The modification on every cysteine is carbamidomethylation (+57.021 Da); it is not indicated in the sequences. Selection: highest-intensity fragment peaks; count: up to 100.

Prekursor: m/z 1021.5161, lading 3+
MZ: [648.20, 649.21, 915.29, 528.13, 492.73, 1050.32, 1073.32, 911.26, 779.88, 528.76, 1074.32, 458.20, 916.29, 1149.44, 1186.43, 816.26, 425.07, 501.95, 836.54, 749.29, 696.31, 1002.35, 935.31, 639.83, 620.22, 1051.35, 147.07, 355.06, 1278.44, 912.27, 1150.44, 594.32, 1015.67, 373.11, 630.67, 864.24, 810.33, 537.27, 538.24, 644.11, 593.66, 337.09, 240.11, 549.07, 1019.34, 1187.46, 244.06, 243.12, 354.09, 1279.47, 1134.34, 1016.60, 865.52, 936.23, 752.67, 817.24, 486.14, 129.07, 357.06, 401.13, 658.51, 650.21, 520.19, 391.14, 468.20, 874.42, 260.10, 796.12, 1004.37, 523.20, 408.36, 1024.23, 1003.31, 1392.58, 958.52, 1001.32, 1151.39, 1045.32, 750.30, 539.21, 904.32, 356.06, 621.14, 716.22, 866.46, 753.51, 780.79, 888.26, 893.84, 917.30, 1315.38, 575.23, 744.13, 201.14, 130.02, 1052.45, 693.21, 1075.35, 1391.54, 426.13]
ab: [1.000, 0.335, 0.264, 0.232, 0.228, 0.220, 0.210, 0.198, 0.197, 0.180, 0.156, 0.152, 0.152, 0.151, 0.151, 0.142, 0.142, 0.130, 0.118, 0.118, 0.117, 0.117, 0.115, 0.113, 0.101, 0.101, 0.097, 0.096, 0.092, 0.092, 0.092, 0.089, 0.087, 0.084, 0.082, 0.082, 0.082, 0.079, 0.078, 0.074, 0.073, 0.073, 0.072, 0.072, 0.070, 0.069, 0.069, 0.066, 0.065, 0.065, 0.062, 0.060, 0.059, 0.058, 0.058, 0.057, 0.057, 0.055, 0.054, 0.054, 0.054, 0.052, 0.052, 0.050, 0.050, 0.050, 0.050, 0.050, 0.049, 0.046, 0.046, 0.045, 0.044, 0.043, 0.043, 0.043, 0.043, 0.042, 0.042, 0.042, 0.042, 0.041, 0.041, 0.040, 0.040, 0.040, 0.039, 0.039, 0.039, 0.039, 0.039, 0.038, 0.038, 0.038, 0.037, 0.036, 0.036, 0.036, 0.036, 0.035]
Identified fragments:
147.07 → y1 +K
260.10 → y2 +L
391.14 → y3 +M
520.19 → y4 +E
648.20 → y5 +K
749.29 → y6 +T
864.24 → y7 +D
935.31 → y8 +A
1050.32 → y9 +D
1149.44 → y10 +V
1278.44 → y11 +E
639.83 → y11 2+
1391.54 → y12 +I
696.31 → y12 2+
752.67 → y13 2+ +I
810.33 → y14 2+ +D
874.42 → y15 2+ +Q
549.07 → b4
816.26 → b7 +VPA
915.29 → b8 +V
458.20 → b8 2+
1002.35 → b9 +S
1073.32 → b10 +A
1186.43 → b11 +L
593.66 → b11 2+
779.88 → b14 2+ +EQD
836.54 → b15 2+ +I
244.06 → a2
373.11 → y3-H2O or b6 2+
1015.67 → parent-H2O 3+
649.21 → y5 M+1
750.30 → y6 M+1
817.24 → b7 M+1
916.29 → b8 M+1
936.23 → y8 M+1
1003.31 → b9 M+1
1051.35 → y9 M+1
1150.44 → y10 M+1
1187.46 → b11 M+1
1279.47 → y11 M+1
Shortlist:
1) RDNYVPAVSALEQDIIEVDADTKEMLK - 0.90
2) RDNYVPAVSALEQDIIEVDADKTEMLK - 0.05
Modified residues: none | Molecular formula: C132H216N34O47S | Precursor mass error: -0.4 ppm | Matched intensity: 56% | Backbone bonds with an ion: 21 of 26 | Protein match: Small ribosomal subunit protein eS17 (RpS17, P17704) | Position in protein: 81-107 | Organism: Drosophila melanogaster | Neutral mass: 3061.526 Da | Residues the ladder does not order: R1-Y4, V5-A7

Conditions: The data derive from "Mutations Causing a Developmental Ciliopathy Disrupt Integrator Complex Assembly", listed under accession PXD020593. Species listed for the study: Drosophila melanogaster and Homo sapiens. The study identifies INTS13 germline variants in families with an oral-facial-digital ciliopathy and tests how they affect Integrator complex assembly. These runs are affinity pull-downs from nuclear extracts of S2 cells expressing tagged wild-type INTS13, the two patient-derived INTS13 variants, or INTS15, compared with control pull-downs, to identify co-purifying Integrator subunits. Recorded for this sample: strain: S2. Proteins were cut into peptides with trypsin. The peptides were measured on Orbitrap Fusion. Fragments were measured at unit resolution, so match them within 0.5 m/z.